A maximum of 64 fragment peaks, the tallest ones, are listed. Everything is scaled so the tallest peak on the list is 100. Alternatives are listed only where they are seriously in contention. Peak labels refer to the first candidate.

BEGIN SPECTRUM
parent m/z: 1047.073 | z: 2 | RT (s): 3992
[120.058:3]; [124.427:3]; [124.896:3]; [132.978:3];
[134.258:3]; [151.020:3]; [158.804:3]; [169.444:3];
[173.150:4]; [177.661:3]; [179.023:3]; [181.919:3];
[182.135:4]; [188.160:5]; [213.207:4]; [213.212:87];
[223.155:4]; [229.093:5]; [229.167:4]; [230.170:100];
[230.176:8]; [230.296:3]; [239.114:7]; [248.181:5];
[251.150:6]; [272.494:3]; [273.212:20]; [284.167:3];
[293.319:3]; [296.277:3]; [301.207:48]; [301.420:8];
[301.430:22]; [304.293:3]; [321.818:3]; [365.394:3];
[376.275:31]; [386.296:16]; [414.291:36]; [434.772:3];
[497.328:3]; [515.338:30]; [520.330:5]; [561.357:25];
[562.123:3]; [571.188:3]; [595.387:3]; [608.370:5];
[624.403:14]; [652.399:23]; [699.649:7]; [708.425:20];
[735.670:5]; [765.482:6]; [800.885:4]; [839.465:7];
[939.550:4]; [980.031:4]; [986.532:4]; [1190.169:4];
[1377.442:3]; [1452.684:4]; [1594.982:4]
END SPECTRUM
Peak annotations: 230.170 [cleaved tag], 273.212 [a1], 301.207 [b1], 376.275 [y1], 386.296 [a2], 414.291 [b2], 497.328 [b3-H2O], 515.338 [b3], 561.357 [y3], 624.403 [a4], 652.399 [b4], 708.425 [y4], 765.482 [b5], 839.465 [y5], 986.532 [y6]
Match: (tmt)-AITHLNNNFMFGQK(tmt) (prob. 99%)
Mods: a TMT 6/10/11-plex tag on the N-terminus and a TMT 6/10/11-plex tag on K14; Calculated monoisotopic mass: 2092.1294 Da; Matched intensity: 57%; Backbone bonds with an ion: 10 of 13; Protein match: Heterogeneous nuclear ribonucleoprotein L (Hnrnpl, Q8R081); Measured neutral mass: 2092.131 Da; Residues whose order the peaks leave open: G12-Q13

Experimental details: The sample is from Mus musculus. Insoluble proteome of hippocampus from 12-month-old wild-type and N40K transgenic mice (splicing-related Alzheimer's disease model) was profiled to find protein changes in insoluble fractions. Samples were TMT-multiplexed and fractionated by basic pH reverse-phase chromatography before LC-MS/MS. Sample conditions: run type: fraction series; material: hippocampus; time: 12 months of age; extract: RIPA-insoluble fraction (8 M urea, 2% SDS); tmt mix: wild type and N40K transgenic; fraction: 34. The proteins underwent trypsin digestion. Setup: Q Exactive HF, HCD.